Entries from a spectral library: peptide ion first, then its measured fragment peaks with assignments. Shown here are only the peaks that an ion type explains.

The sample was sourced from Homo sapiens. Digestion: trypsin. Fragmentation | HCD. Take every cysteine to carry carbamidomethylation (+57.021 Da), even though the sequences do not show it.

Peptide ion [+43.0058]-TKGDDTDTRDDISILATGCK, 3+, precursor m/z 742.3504
picco 185.13: 0.04 "LA internal"
picco 256.13: 0.05 "b2-NH3"
picco 307.14: 0.13 "y2"
picco 364.16: 0.16 "y3"
picco 465.21: 0.24 "y4"
picco 517.23: 0.04 "b9++"
picco 536.25: 0.29 "y5"
picco 560.23: 0.06 "b5"
picco 632.25: 0.11 "b11++"
picco 649.33: 0.20 "y6"
picco 694.33: 0.20 "y19+++"
picco 725.37: 0.78 "y13++"
picco 736.68: 0.13 "precursor-NH3+++"
picco 762.42: 0.04 "y7"
picco 776.30: 0.07 "b7"
picco 833.41: 0.19 "y15++"
picco 849.45: 0.16 "y8"
picco 890.92: 0.20 "y16++"
picco 948.44: 0.17 "y17++"
picco 967.95: 0.07 "y18-H2O++"
picco 968.45: 0.16 "y18-NH3++"
picco 976.95: 1.00 "y18++"
ID confidence: 99%

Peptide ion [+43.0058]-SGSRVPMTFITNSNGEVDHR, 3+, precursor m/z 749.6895
picco 175.12: 0.18 "y1"
picco 216.10: 0.05 "TN internal"
picco 312.18: 0.93 "y2"
picco 421.21: 0.08 "b8-H2O++"
picco 427.21: 0.10 "y3"
picco 494.74: 0.08 "b9-H2O++"
picco 514.23: 0.06 "y9++"
picco 526.27: 0.08 "y4"
picco 530.27: 0.34 "b5"
picco 555.76: 0.05 "y10-H2O++"
picco 556.24: 0.05 "y10-NH3++"
picco 610.81: 0.06 "b11++"
picco 655.32: 0.06 "y5"
picco 694.33: 0.06 "y6-H2O"
picco 712.34: 0.40 "y6"
picco 758.36: 0.17 "b7"
picco 826.38: 0.24 "y7"
picco 841.40: 0.40 "b8-H2O"
picco 859.40: 0.64 "b8"
picco 861.40: 0.08 "b16++"
picco 896.39: 0.07 "y8-NH3"
picco 913.41: 0.36 "y8"
picco 978.48: 0.19 "y17-NH3++"
picco 1006.48: 1.00 "b9"
picco 1010.45: 0.18 "y9-NH3"
picco 1027.47: 0.38 "y9"
picco 1028.46: 0.27 "b19-NH3++"
picco 1091.57: 0.19 "a10"
picco 1111.49: 0.21 "y10-NH3"
picco 1119.57: 0.39 "b10"
picco 1128.50: 0.56 "y10"
ID confidence: 99%

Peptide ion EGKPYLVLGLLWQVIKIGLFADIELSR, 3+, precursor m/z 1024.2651
picco 159.09: 0.14 "immonium W"
picco 175.12: 0.05 "y1"
picco 186.12: 0.20 "GK internal"
picco 233.13: 0.10 "PY-CO internal"
picco 242.19: 0.08 "IK internal"
picco 261.12: 0.18 "PY internal"
picco 284.20: 0.05 "LGL internal"
picco 297.16: 0.21 "b3-H2O"
picco 315.17: 0.07 "b3"
picco 374.21: 0.25 "PYL internal"
picco 375.23: 0.07 "y3"
picco 428.23: 0.05 "LWQ internal"
picco 473.28: 0.17 "PYLV internal"
picco 504.28: 0.06 "y4"
picco 527.30: 0.05 "b10-NH3++"
picco 557.27: 0.06 "b5-H2O"
picco 575.28: 0.07 "b5"
picco 586.36: 0.08 "PYLVL internal"
picco 617.36: 0.34 "y5"
picco 643.38: 0.08 "PYLVLG internal"
picco 670.36: 0.10 "b6-H2O"
picco 681.39: 0.15 "y12++"
picco 688.37: 0.13 "b6"
picco 732.39: 0.10 "y6"
picco 737.93: 0.05 "y13++"
picco 769.42: 0.08 "b7-H2O"
picco 787.44: 0.14 "b7"
picco 803.43: 0.17 "y7"
picco 882.51: 0.06 "b8-H2O"
picco 900.52: 0.11 "b8"
picco 944.54: 0.07 "y16++"
picco 950.49: 0.26 "y8"
picco 957.54: 0.05 "b9"
picco 976.09: 0.06 "b17++"
picco 1001.08: 0.05 "y17++"
picco 1018.26: 0.21 "precursor-H2O+++"
picco 1063.58: 0.16 "y9"
picco 1070.62: 0.07 "b10"
picco 1086.13: 0.23 "y19++"
picco 1120.60: 0.89 "y10"
picco 1142.68: 0.24 "y20++"
picco 1165.71: 0.09 "b11-H2O"
picco 1183.71: 0.15 "b11"
picco 1192.21: 0.18 "y21++"
picco 1233.68: 0.53 "y11"
picco 1248.76: 0.12 "y22++"
picco 1330.30: 0.05 "y23++"
picco 1361.78: 0.31 "y12"
picco 1378.81: 0.53 "y24++"
picco 1379.31: 1.00 "y24++ M+1"
picco 1474.86: 0.21 "y13"
picco 1573.93: 0.10 "y14"
picco 1701.99: 0.07 "y15"
picco 1888.07: 0.07 "y16"
ID confidence: 99%

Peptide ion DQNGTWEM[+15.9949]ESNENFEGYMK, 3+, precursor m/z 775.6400
picco 120.08: 0.32 "immonium F"
picco 129.10: 0.23 "y1-H2O"
picco 130.09: 0.18 "y1-NH3"
picco 136.08: 0.22 "immonium Y"
picco 147.11: 0.33 "y1"
picco 159.09: 0.33 "immonium W"
picco 202.08: 0.16 "SN internal"
picco 216.10: 0.15 "a2"
picco 226.08: 0.37 "b2-H2O"
picco 227.07: 0.33 "b2-NH3"
picco 244.09: 1.00 "b2"
picco 259.07: 0.17 "EM[+15.9949]-H2O internal"
picco 277.09: 0.26 "EM[+15.9949] internal"
picco 278.15: 0.41 "y2"
picco 288.13: 0.10 "TW internal"
picco 316.13: 0.17 "WE internal"
picco 341.11: 0.12 "b3-NH3"
picco 358.13: 0.21 "b3"
picco 415.16: 0.13 "b4"
picco 498.24: 0.69 "y4"
picco 499.18: 0.16 "b5-NH3"
picco 516.21: 0.15 "b5"
picco 609.26: 0.12 "y5-H2O"
picco 627.28: 0.56 "y5"
picco 684.27: 0.21 "b6-H2O"
picco 685.26: 0.14 "b6-NH3"
picco 813.31: 0.19 "b7-H2O"
picco 831.33: 0.20 "b7"
picco 871.35: 0.10 "y7-NH3"
picco 888.39: 0.65 "y7"
picco 999.43: 0.12 "y8-H2O"
picco 1017.43: 0.36 "y8"
picco 1131.48: 0.38 "y9"
picco 1201.50: 0.17 "y10-NH3"
picco 1218.50: 0.38 "y10"
picco 1330.53: 0.15 "y11-NH3"
picco 1347.54: 0.16 "y11"
ID confidence: 99%

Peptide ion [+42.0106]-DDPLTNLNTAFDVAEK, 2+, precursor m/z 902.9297
picco 120.08: 0.74 "immonium F"
picco 147.11: 0.21 "y1"
picco 183.15: 0.49 "PL-CO internal"
picco 211.14: 0.44 "PL internal"
picco 273.07: 0.66 "b2"
picco 312.19: 0.43 "PLT internal"
picco 334.14: 0.32 "AFD internal"
picco 347.19: 0.36 "y3"
picco 352.11: 0.15 "b3-H2O"
picco 370.12: 1.00 "b3"
picco 446.26: 0.18 "y4"
picco 483.21: 0.14 "b4"
picco 561.28: 0.19 "y5"
picco 566.25: 0.34 "b5-H2O"
picco 680.29: 0.15 "b6-H2O"
picco 708.35: 0.35 "y6"
picco 757.90: 0.15 "y14-H2O++"
picco 758.39: 0.21 "y14-NH3++"
picco 766.90: 0.75 "y14++"
picco 779.39: 0.37 "y7"
picco 880.44: 0.29 "y8"
picco 994.47: 0.93 "y9"
picco 1107.57: 0.48 "y10"
picco 1221.61: 0.93 "y11"
picco 1322.65: 0.92 "y12"
picco 1532.78: 0.18 "y14"
ID confidence: 99%